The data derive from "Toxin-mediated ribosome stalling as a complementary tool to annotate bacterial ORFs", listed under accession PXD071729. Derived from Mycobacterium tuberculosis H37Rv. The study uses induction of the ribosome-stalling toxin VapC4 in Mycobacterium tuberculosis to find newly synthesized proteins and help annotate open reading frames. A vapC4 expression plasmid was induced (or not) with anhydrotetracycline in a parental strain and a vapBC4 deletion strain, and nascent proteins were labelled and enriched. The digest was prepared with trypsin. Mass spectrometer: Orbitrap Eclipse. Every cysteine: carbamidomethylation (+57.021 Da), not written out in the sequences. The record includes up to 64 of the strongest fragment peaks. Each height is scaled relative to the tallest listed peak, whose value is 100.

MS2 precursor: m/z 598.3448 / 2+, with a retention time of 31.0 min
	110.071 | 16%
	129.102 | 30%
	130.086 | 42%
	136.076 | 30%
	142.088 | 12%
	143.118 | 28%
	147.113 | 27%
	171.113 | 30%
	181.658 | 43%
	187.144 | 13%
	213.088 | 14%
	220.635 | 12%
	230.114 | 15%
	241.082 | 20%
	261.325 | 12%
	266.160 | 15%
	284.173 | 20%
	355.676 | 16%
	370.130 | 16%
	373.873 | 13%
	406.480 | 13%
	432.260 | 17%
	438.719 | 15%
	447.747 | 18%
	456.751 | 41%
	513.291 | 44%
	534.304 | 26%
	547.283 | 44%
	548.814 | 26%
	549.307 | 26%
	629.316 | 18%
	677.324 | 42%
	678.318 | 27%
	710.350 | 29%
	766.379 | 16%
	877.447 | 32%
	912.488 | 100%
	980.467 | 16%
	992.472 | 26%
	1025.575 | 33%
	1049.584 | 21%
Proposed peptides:
1. VAISGDKLQHK [95%]
Error: +2.5 ppm | Cleavages seen: 5 of 10 | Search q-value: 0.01 | Protein's organism: Mycobacterium tuberculosis | Order taken from the database: S4-Q9
Annotation: immonium H 110.071, y1-H2O 129.102, y1-NH3 130.086, a2 143.118, y1 147.113, b2 171.113, y2-H2O 266.160, y2 284.173, y8++ 456.751, y9++ 513.291, y10++ 548.814, y8 912.488, y9 1025.575, b10 1049.584